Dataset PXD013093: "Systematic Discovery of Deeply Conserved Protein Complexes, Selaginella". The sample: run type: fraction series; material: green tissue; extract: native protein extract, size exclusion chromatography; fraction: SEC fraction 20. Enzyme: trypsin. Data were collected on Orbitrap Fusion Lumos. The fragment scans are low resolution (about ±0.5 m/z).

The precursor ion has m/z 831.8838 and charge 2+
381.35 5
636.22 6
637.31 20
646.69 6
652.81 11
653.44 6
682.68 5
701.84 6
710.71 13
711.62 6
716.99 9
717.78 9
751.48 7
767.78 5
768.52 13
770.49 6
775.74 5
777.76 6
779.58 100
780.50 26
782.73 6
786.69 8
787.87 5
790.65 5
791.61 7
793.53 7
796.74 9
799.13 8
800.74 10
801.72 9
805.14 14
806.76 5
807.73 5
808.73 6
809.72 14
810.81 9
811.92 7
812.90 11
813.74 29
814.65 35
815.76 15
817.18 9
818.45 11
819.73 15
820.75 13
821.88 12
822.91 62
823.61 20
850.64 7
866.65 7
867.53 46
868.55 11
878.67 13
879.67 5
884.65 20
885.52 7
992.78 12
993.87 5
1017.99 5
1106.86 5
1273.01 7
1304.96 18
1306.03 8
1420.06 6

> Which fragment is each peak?
y3 381.35 | y6 682.68 | y7 779.58 | y8 878.67 | y9 992.78 | y10 1106.86 | y12 1304.96 | y13(2+) 710.71 | b8 884.65 | b6-H2O 653.44 | b7-NH3 768.52 | b8-H2O 866.65 | b8-NH3 867.53 | p-H2O(2+) 822.91 | y7 M+1 780.50 | b8-NH3 M+1 868.55 | y8 M+1 879.67 | b8 M+1 885.52 | y9 M+1 993.87 | y12 M+1 1306.03

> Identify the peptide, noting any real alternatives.
QDDPTNNVPDSVFSK
Chance of being right: 0.99
Not ruled out: n/a

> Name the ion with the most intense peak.
The signal at m/z 779.58 corresponds to y7, namely the last 7 residues (PDSVFSK), charge 1+.